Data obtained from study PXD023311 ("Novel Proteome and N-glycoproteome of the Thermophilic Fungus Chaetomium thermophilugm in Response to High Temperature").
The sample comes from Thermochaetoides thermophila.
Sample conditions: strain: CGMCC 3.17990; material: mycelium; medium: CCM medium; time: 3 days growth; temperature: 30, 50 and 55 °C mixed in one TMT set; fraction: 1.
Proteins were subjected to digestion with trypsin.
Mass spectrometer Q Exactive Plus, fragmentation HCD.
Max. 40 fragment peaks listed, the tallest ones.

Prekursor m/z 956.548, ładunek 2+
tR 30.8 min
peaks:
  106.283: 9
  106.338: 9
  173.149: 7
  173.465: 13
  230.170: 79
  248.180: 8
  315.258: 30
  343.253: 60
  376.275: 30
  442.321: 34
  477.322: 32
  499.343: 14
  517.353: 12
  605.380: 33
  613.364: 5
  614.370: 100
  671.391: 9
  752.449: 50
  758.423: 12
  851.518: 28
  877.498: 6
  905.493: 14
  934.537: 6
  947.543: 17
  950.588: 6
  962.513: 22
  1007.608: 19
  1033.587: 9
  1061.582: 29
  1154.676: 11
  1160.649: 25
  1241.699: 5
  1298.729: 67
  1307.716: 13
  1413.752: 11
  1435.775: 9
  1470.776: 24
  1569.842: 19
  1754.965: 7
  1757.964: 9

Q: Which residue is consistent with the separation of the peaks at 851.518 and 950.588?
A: It works out to 99.070, which fits valine (V) (residue mass 99.068).

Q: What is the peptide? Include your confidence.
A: (+229.16)-IVGN(+0.98)GSFGVVFQTK(+229.16)
Assignment confidence: secure, 99%

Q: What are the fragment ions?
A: 230.17 intact tag, 315.26 a1, 343.25 b1, 376.28 y1, 442.32 b2, 477.32 y2, 499.34 b3, 605.38 y3, 614.37 b4, 671.39 b5, 752.45 y4, 758.42 b6, 851.52 y5, 877.50 a7, 905.49 b7, 947.54 precursor-H2O^2, 950.59 y6, 962.51 b8, 1007.61 y7, 1033.59 a9, 1061.58 b9, 1154.68 y8, 1160.65 b10, 1241.70 y9, 1298.73 y10, 1307.72 b11, 1413.75 y11, 1435.78 b12, 1470.78 y12, 1569.84 y13

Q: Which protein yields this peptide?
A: Glycogen synthase kinase 3-like protein (CTHT_0061960, G0SE04, Chaetomium thermophilum), residues 40 to 53.

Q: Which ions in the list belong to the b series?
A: b1, b2, b3, b4, b5, b6, b7, b8, b9, b10, b11 and b12.

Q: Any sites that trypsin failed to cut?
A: No missed sites.